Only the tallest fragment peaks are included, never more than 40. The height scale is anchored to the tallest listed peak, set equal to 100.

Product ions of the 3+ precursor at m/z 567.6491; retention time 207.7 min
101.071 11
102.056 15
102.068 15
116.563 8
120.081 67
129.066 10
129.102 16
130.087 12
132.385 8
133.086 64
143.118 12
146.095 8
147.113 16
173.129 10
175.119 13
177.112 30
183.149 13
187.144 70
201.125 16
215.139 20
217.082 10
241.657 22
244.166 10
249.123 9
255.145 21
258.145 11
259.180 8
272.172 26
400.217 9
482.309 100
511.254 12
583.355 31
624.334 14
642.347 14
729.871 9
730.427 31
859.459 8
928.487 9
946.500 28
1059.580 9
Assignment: TLGAEGIISEFTPLPR
Conf.: high, 99%
Alternative assignments: n/a
Modifications: none; Precursor mass error: +6.5 ppm; Protein: Mitochondrial outer membrane protein SLC25A46 (SLC25A46, Q96AG3); Residues the ladder does not order: T1-L2, G3-I7, S9-E10, P13-L14
Identified fragments: 101.071 -> internal GA-CO; 102.056 -> imm. E; 120.081 -> imm. F; 129.066 -> internal GA; 173.129 -> internal IS-CO; 175.119 -> y1; 187.144 -> a2; 201.125 -> internal IS; 215.139 -> b2; 217.082 -> internal SE; 241.657 -> y4++; 244.166 -> a3; 249.123 -> internal FT; 255.145 -> y2-NH3; 272.172 -> y2; 482.309 -> y4; 511.254 -> b6-H2O; 583.355 -> y5; 624.334 -> b7-H2O; 642.347 -> b7; 730.427 -> y6; 928.487 -> y8-H2O; 946.500 -> y8; 1059.580 -> y9

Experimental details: organism=Homo sapiens. Sample details: method: Q Exactive, LC-MS/MS. Fragmentation mode: HCD.